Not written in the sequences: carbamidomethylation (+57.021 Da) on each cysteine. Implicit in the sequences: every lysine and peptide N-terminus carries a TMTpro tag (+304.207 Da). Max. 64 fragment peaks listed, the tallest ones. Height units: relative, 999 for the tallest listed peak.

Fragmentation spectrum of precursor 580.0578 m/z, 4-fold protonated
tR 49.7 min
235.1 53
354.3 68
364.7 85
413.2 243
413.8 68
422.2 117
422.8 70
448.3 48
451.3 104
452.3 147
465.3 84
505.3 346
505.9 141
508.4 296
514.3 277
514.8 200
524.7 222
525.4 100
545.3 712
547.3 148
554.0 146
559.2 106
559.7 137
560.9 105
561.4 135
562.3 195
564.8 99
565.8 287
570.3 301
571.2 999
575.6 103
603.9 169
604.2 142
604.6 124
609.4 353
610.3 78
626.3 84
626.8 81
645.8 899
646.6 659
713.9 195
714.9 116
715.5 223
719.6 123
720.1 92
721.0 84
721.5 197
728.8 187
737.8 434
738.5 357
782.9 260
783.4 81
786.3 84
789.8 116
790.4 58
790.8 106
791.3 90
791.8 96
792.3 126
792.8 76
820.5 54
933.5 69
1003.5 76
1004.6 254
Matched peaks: y1 = 451.3; y2 = 508.4; y3 = 609.4; y7 2+ = 514.3; b3 2+ = 354.3; b5 = 933.5; b6 2+ = 524.7; b8 2+ = 645.8; b10 2+ = 737.8; b13 3+ = 604.2; y11 3+ or y7-H2O 2+ = 505.3; b11 2+ or b4-H2O = 786.3; prec-H2O 4+ = 575.6; y3 M+1 = 610.3
Proposed peptides:
* MDRPEDIEPSPHTGK - 0.99
Modified residues: only the fixed ones; Molecular formula: C87[13C]14H163N23[15N]4O32S; Precursor error: -0.4 ppm; Backbone bonds with an ion: 8 of 14; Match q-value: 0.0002; Order not shown by the fragments: M1-R3, P4-E5, I7-E8, P9-S10, P11-H12

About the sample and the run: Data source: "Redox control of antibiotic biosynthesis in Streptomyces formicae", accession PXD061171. Sampled organism(s): Streptomyces formicae. Recorded for this sample: material: whole-cell biomass; medium: SFM agar; time: 5 days growth. Peptides were generated by digestion with trypsin. MS2 spectra: CID, acquired on Orbitrap Eclipse. MS2 resolution: low (0.5 m/z tolerance).